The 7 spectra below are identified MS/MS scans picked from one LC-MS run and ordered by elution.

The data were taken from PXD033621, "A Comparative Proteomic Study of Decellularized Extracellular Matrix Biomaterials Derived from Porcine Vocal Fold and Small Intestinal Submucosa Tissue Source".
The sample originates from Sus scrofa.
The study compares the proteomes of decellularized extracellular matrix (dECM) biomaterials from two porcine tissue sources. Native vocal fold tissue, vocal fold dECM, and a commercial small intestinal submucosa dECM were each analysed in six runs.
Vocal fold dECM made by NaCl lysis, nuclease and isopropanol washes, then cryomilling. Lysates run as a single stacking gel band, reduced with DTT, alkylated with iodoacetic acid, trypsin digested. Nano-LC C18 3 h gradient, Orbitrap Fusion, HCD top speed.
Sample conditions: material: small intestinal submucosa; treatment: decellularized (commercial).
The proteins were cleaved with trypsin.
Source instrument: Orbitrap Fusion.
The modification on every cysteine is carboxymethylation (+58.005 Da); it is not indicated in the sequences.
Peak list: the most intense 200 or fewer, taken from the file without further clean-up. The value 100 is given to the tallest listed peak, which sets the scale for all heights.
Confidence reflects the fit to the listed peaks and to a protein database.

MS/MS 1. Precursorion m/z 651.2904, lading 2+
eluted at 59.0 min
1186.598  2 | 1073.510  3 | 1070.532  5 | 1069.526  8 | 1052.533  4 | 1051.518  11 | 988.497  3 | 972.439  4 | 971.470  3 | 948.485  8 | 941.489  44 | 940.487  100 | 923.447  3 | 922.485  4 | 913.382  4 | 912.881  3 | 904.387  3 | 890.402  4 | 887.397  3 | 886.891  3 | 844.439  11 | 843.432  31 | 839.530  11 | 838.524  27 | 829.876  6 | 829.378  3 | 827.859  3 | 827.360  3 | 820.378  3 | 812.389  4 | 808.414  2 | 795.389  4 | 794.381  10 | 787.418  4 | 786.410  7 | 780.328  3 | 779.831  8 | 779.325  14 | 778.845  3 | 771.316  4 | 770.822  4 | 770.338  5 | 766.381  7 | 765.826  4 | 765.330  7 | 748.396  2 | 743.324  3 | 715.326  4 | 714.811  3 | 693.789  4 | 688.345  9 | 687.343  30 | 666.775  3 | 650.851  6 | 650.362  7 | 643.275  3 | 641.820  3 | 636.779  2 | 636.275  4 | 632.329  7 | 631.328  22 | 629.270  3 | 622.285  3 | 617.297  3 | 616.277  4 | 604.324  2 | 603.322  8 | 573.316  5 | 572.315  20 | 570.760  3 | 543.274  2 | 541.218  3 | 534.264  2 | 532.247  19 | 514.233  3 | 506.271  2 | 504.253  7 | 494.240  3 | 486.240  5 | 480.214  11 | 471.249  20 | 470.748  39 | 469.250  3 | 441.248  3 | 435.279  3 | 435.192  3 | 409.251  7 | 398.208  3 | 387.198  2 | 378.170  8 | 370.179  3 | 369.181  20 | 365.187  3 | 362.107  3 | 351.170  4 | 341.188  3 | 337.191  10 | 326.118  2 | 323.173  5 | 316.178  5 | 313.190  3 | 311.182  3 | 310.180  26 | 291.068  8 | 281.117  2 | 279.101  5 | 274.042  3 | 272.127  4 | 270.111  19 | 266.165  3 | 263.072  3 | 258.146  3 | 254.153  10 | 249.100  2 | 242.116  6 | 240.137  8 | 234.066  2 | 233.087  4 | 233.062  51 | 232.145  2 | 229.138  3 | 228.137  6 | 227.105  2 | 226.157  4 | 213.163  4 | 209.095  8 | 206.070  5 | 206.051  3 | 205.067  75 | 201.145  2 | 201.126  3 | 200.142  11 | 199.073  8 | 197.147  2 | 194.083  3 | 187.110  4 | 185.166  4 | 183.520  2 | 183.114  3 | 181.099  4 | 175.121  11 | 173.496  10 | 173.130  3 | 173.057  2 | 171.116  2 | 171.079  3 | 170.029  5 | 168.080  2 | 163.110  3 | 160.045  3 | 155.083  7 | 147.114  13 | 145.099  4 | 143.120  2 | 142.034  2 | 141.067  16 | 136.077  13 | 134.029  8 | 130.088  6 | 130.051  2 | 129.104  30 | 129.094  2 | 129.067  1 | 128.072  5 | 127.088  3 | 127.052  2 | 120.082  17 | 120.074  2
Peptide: ACEPGVDYVYK [almost certain]
Calculated mass: 1300.5646 Da; Error: +1.3 ppm; Explained intensity: 53%
Fragment annotation:
127.088	internal PG-CO
129.104	y1-H2O
130.088	y1-NH3
136.077	immonium Y
147.114	y1
155.083	internal PG
205.067	a2
206.070	a2 M+1
209.095	internal EP-H2O
227.105	internal EP
233.062	b2
234.066	b2 M+1
254.153	internal PGV
263.072	internal CE-CO
272.127	internal GVD
279.101	internal DY
291.068	internal CE
310.180	y2
311.182	y2 M+1
362.107	b3
369.181	internal PGVD
378.170	internal VDY
409.251	y3
435.192	internal GVDY
470.748	y8²⁺
471.249	y8²⁺ M+1
532.247	internal PGVDY
572.315	y4
573.316	y4 M+1
687.343	y5
688.345	y5 M+1
786.410	y6
787.418	y6 M+1
843.432	y7
844.439	y7 M+1
922.485	y8-H2O
940.487	y8
941.489	y8 M+1
1051.518	y9-H2O
1069.526	y9
1070.532	y9 M+1

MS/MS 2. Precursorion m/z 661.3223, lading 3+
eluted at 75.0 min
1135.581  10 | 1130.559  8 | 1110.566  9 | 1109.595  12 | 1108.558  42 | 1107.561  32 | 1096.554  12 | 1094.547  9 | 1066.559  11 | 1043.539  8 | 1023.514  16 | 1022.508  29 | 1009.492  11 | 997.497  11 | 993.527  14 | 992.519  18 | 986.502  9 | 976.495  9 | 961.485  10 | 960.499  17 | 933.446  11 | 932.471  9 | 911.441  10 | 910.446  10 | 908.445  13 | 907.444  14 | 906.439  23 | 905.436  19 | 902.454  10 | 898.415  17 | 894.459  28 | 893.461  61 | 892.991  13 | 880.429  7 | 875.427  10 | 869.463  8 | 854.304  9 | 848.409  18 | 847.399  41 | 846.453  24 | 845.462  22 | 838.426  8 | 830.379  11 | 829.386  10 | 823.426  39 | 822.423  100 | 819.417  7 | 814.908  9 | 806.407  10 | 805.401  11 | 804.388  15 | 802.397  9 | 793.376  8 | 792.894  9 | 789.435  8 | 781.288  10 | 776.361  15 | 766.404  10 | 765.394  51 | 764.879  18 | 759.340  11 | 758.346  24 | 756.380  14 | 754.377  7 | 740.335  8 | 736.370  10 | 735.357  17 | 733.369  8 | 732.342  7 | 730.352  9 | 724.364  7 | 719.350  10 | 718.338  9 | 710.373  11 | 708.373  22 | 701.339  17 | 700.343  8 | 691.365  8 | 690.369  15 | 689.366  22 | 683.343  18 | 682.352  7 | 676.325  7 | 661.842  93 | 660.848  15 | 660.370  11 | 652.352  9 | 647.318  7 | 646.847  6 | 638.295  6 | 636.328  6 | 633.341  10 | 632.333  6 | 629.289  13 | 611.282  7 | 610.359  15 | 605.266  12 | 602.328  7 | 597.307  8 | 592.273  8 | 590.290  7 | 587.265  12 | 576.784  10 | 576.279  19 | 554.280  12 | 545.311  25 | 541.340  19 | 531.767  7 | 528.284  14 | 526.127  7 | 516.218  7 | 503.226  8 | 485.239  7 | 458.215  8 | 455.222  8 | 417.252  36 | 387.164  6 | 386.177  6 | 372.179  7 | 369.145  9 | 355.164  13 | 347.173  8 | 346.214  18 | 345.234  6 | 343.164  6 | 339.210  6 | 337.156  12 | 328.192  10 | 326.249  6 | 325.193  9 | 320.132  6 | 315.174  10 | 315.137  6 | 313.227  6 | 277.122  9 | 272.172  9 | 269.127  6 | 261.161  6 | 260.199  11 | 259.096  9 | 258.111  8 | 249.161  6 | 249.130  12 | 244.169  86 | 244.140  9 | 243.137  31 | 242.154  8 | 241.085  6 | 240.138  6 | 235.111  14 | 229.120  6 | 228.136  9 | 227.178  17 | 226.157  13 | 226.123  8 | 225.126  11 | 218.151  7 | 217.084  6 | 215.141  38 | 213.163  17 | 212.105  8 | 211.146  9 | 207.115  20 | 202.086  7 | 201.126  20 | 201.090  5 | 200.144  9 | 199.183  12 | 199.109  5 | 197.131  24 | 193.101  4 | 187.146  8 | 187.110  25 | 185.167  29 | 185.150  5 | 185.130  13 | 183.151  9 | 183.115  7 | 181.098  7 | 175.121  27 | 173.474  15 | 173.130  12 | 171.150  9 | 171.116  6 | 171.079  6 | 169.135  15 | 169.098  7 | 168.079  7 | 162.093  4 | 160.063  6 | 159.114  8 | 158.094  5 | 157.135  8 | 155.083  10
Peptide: ELEEQFALEAGGYQAGAAK [almost certain]
Calculated mass: 1980.9429 Da; Error: +1.1 ppm; Explained intensity: 30%
Fragment annotation:
200.144	y2-H2O
201.126	y2-NH3
215.141	a2
218.151	y2
225.126	b2-H2O
243.137	b2
244.140	b2 M+1
258.111	internal EAG
315.137	internal EAGG
346.214	y4
372.179	b3
417.252	y5
528.284	y6-NH3
545.311	y6
611.282	b5-H2O
629.289	b5
708.373	y7
758.346	b6-H2O
765.394	y8
766.404	y8 M+1
776.361	b6
805.401	y9-NH3
806.407	y9-NH3 M+1
822.423	y9
823.426	y9 M+1
829.386	b7-H2O
830.379	b7-NH3
847.399	b7
848.409	b7 M+1
893.461	y10
894.459	y10 M+1
960.499	b8
1022.508	y11
1023.514	y11 M+1
1135.581	y12

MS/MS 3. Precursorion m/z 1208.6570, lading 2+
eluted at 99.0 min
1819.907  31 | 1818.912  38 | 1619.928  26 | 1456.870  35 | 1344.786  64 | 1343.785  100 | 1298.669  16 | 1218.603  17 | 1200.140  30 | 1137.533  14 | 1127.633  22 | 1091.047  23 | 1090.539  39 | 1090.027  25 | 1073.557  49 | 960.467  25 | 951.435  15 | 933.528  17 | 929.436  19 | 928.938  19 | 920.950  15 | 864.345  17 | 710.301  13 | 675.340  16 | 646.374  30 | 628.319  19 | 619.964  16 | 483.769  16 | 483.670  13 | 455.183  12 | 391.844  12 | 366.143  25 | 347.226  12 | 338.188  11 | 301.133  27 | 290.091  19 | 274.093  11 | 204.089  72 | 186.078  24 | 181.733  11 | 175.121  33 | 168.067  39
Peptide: YHGPQTLYLPVTLSSIPVFQR [highly likely]
Calculated mass: 2415.2951 Da; Error: +1.8 ppm; Explained intensity: 37%
Fragment annotation:
175.121	y1
301.133	b2
646.374	y5
933.528	y8
960.467	b8
1073.557	b9
1343.785	y12
1344.786	y12 M+1
1456.870	y13
1619.928	y14

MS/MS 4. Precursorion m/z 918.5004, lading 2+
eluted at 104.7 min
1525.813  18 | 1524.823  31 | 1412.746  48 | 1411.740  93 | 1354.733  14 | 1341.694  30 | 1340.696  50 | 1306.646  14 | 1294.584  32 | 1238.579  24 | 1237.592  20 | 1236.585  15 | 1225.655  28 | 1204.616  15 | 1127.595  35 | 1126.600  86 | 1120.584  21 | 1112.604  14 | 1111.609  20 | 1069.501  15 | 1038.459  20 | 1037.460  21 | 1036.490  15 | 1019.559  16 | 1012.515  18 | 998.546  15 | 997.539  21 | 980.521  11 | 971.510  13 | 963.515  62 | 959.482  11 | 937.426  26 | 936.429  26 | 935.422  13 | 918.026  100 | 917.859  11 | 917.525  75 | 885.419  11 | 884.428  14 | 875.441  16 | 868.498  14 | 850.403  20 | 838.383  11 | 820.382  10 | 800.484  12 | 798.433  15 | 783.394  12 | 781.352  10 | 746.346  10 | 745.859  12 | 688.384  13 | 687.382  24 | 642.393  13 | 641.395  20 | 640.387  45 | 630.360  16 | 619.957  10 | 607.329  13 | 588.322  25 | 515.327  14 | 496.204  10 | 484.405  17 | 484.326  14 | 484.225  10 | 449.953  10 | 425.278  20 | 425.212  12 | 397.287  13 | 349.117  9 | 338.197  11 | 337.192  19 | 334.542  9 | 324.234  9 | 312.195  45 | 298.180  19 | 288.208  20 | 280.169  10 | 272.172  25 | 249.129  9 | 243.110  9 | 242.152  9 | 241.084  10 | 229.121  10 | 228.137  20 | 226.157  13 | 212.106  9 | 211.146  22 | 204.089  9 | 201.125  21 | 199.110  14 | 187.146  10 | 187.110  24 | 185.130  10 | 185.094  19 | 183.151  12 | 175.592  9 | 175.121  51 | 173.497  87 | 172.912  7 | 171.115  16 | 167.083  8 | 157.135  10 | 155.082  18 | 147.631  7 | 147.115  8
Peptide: TPLIADVYYIVGGTTPR [almost certain]
Calculated mass: 1834.9829 Da; Error: +1.8 ppm; Explained intensity: 33%
Fragment annotation:
171.115	a2
175.121	y1
199.110	b2
272.172	y2
312.195	b3
397.287	a4
425.278	b4
588.322	y6
687.382	y7
688.384	y7 M+1
800.484	y8
963.515	y9
1126.600	y10
1127.595	y10 M+1
1225.655	y11
1340.696	y12
1341.694	y12 M+1
1411.740	y13
1412.746	y13 M+1
1524.823	y14

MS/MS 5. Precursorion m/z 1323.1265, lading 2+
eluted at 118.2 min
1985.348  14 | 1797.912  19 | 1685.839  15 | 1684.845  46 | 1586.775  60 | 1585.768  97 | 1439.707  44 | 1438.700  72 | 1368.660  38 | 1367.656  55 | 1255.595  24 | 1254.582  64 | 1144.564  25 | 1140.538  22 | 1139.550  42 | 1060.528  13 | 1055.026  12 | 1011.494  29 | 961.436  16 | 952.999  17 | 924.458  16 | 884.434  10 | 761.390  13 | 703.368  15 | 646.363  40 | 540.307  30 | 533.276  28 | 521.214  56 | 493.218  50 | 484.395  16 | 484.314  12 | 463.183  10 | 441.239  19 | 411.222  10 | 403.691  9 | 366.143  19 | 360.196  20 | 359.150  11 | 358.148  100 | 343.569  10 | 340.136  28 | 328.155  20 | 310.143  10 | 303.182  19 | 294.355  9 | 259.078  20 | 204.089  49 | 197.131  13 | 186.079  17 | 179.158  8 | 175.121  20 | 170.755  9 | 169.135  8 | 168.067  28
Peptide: CPVYPTELVFALDQSYDITEQR [almost certain]
Calculated mass: 2644.2367 Da; Error: +0.7 ppm; Explained intensity: 80%
Fragment annotation:
169.135	internal PV-CO
175.121	y1
197.131	internal PV
259.078	b2
303.182	y2
310.143	internal PTE-H2O
328.155	internal PTE
340.136	b3-H2O
358.148	b3
359.150	b3 M+1
360.196	internal PVY
441.239	internal PTEL
493.218	a4
521.214	b4
533.276	y4
540.307	internal PTELV
646.363	y5
761.390	y6
924.458	y7
961.436	b8
1011.494	y8
1060.528	b9
1139.550	y9
1144.564	y19²⁺
1254.582	y10
1255.595	y10 M+1
1367.656	y11
1368.660	y11 M+1
1438.700	y12
1439.707	y12 M+1
1585.768	y13
1586.775	y13 M+1
1684.845	y14
1685.839	y14 M+1
1797.912	y15

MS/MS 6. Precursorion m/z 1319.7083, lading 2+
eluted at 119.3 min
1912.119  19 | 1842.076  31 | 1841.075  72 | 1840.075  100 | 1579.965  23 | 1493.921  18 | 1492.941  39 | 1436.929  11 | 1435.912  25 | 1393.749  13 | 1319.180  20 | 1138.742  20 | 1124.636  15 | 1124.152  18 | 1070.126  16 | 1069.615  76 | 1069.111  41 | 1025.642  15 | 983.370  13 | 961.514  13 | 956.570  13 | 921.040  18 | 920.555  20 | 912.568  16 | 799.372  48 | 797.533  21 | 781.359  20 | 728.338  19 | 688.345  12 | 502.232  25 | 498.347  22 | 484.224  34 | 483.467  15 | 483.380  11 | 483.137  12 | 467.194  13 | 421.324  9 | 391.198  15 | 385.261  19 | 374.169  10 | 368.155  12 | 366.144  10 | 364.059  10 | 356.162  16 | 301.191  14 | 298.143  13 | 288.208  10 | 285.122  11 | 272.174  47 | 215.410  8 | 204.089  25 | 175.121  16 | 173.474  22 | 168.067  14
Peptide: TGGSAQPEAPYSGPSLLIDSLVLLPR [highly likely]
Calculated mass: 2637.4014 Da; Error: +0.3 ppm; Explained intensity: 71%
Fragment annotation:
175.121	y1
272.174	y2
285.122	b4-H2O
298.143	internal PEA
356.162	b5-H2O
374.169	b5
385.261	y3
484.224	b6-H2O
498.347	y4
502.232	b6
728.338	b8
781.359	b9-H2O
797.533	y7
799.372	b9
912.568	y8
920.555	y17²⁺
1025.642	y9
1069.111	y20²⁺
1069.615	y20²⁺ M+1
1070.126	y20²⁺ M+2
1124.152	y21-H2O²⁺
1124.636	y21-NH3²⁺
1138.742	y10
1435.912	y13
1492.941	y14
1579.965	y15
1840.075	y17
1841.075	y17 M+1
1842.076	y17 M+2

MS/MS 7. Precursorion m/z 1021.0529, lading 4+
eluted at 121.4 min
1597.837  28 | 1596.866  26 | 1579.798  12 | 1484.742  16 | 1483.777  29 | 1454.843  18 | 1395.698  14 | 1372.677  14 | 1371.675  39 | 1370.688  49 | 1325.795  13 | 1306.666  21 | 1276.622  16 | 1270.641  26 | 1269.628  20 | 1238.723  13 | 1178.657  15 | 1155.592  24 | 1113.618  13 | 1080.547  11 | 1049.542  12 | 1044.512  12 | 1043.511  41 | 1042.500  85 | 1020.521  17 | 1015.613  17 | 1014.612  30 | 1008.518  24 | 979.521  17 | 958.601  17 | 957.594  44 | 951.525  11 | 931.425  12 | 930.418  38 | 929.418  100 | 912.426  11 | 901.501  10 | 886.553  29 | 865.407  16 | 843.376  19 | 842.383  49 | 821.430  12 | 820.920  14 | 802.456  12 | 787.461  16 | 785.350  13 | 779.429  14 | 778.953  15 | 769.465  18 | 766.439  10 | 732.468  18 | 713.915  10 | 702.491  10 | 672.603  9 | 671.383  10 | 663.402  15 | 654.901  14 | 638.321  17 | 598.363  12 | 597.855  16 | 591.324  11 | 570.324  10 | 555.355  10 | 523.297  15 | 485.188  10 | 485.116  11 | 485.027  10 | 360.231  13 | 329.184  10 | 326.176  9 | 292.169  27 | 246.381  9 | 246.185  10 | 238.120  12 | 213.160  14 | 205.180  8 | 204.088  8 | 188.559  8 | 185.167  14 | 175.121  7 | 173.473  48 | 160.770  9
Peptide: IVYKPVSVAGPTLETFVGANINTILITNLLSGM(+15.99)DYNVK [almost certain]
Calculated mass: 4080.1857 Da; Error: -0.8 ppm; Explained intensity: 57%
Fragment annotation:
185.167	a2
213.160	b2
246.185	y2
292.169	internal YK
329.184	internal INT
360.231	y3
523.297	y4
597.855	b12-H2O²⁺
638.321	y5
654.901	b13-NH3²⁺
663.402	b13²⁺
769.465	b7-H2O
785.350	y6
842.383	y7
886.553	b8
901.501	b17²⁺
929.418	y8
930.418	y8 M+1
931.425	y8 M+2
957.594	b9
958.601	b9 M+1
1014.612	b10
1015.613	b10 M+1
1042.500	y9
1043.511	y9 M+1
1044.512	y9 M+2
1155.592	y10
1269.628	y11
1270.641	y11 M+1
1325.795	b13
1370.688	y12
1454.843	b14
1483.777	y13
1579.798	y14-NH3
1596.866	y14